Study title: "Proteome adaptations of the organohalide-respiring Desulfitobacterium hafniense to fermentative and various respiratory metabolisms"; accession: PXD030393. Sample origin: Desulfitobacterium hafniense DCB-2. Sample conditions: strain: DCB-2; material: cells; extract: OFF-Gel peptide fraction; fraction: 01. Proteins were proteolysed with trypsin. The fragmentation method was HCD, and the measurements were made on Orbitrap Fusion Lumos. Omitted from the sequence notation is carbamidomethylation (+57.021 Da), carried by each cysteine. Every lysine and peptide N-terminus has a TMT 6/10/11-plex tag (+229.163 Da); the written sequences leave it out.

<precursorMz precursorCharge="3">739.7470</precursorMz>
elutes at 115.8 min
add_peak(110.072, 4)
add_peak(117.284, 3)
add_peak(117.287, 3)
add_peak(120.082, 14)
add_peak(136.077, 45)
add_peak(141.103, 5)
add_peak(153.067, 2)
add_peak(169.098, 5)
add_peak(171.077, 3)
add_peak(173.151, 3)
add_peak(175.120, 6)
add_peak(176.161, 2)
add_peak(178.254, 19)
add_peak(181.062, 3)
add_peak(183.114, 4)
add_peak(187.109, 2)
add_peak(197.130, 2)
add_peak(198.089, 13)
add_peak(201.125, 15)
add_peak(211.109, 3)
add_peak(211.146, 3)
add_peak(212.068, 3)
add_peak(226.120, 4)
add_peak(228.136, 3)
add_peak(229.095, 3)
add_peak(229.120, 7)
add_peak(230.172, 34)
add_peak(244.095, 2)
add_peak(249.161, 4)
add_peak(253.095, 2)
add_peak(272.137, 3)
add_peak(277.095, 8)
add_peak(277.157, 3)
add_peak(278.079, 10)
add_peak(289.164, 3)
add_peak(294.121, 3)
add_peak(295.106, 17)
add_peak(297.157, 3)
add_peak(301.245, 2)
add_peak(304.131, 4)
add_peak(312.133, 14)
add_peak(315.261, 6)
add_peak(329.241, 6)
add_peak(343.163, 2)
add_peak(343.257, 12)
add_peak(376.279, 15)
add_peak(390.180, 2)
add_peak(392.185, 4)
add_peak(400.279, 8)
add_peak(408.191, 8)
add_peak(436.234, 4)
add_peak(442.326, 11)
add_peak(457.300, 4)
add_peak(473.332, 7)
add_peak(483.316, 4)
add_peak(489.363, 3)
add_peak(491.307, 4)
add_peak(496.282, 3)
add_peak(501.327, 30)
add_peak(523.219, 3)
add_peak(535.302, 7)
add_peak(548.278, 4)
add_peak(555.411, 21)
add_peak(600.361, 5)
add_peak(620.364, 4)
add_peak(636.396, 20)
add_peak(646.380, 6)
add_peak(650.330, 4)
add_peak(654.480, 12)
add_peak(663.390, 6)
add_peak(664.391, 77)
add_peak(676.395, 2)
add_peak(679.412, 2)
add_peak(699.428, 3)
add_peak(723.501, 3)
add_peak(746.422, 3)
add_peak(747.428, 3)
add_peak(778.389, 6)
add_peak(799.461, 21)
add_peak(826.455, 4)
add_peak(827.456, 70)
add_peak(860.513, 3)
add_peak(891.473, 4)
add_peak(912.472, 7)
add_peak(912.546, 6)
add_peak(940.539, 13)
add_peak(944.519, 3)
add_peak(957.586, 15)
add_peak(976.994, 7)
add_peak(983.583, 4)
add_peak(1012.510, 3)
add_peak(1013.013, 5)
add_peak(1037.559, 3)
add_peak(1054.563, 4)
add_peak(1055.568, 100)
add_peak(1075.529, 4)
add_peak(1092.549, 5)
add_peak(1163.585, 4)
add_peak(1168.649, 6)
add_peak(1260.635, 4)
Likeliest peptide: VLLVSTDPASNLQDVFNR 99%
Chemical formula: C95[13C]4H162N25[15N]O31
Theoretical neutral mass: 2216.2004 Da
Precursor mass error: +8.5 ppm
Protein match: Arsenite-activated ATPase ArsA (Dhaf_1189, B8G132)
Residues: 43-60
Order not shown by the fragments: S5-D7, S10-N11
Labelled peaks:
mz,ion
230.17,whole tag
555.41,b3+
957.59,b7+
120.08,imm F
654.48,b4+
442.33,b2+
535.30,y4+
329.24,b1+
778.39,y6+
175.12,y1+
1092.55,y9+
891.47,y7+
1075.53,y9-NH3+
436.23,y3+
1260.64,y11+
650.33,y5+
1163.59,y10+
272.14,y2-NH3+
723.50,b5-H2O+
289.16,y2+
301.25,a1+